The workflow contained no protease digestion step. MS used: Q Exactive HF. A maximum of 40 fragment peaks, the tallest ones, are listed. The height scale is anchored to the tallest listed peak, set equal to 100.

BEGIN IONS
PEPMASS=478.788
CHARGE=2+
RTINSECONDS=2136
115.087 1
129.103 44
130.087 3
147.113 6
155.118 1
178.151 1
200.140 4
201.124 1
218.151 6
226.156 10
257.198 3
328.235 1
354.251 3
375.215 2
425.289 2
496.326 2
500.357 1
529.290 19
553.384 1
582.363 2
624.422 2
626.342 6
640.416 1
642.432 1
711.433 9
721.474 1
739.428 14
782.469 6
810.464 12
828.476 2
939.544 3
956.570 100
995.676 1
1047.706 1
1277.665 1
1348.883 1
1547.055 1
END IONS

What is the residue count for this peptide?
Residue count: 9.

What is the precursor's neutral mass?
That works out to 955.561 Da: (m/z − 1.00728) × 2.

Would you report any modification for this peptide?
Nope.

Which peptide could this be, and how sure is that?
* RAFPGPLAK: 99%

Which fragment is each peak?
mz,ion
129.103,y1-H2O+
130.087,y1-NH3+
147.113,y1+
200.140,y2-H2O+
201.124,y2-NH3+
218.151,y2+
375.215,b3+
529.290,b5+
582.363,y6+
626.342,b6+
711.433,a7+
739.428,b7+
782.469,a8+
810.464,b8+
956.570,precursor+

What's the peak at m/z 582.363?
Ion y6+ is the peak at m/z 582.363: the last 6 residues (PGPLAK), charge 1+.